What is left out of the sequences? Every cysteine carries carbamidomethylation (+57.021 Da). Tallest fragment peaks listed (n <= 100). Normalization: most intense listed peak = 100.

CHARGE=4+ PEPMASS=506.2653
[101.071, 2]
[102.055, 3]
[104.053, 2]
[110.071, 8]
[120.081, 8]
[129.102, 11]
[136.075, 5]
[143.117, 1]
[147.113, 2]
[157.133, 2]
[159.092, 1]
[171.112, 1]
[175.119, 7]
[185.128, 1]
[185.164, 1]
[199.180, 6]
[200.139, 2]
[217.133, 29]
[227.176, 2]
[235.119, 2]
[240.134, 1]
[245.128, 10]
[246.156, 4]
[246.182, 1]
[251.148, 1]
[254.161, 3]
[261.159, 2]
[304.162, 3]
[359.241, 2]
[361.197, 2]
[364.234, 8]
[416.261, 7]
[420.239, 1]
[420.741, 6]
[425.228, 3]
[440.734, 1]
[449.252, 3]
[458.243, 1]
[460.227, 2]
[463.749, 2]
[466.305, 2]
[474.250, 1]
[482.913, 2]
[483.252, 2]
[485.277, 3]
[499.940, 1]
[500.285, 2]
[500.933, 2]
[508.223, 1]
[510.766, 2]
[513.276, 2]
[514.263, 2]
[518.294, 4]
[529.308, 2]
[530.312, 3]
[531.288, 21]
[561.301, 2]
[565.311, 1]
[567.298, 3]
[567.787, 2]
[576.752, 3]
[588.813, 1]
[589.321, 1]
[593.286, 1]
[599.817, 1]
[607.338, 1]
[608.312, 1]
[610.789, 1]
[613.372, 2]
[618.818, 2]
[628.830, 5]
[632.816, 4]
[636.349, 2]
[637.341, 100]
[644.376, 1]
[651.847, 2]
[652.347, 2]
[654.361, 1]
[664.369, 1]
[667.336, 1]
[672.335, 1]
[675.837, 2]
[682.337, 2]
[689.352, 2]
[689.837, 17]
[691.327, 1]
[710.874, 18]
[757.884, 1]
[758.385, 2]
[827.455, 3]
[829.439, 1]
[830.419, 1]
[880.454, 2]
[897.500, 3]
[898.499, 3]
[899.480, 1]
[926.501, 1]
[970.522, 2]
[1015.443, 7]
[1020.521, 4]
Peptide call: LLHPHYRDTMNIN(+0.98)GLAR, probability 0.99
PTMs: deamidation on N13
Share of listed intensity explained: 24%
What each peak is: Imm-M = 104.053; Imm-H = 110.071; Imm-Y = 136.075; y_1 = 175.119; a_2 = 199.180; b_2 = 227.176; y_2 = 246.156; y_3 = 359.241; b_3 = 364.234; y_4 = 416.261; b_11(3+) = 460.227; y_5-17 = 514.263; y_5 = 531.288; b_9(2+) = 567.298; b_10(2+) = 632.816; y_6 = 644.376; b_11(2+) = 689.837

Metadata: Sample details: material: tempeh; extract: SDS lysate, S-Trap tryptic peptides. Protein digestion was performed with trypsin. Setup: Orbitrap Exploris 480, HCD.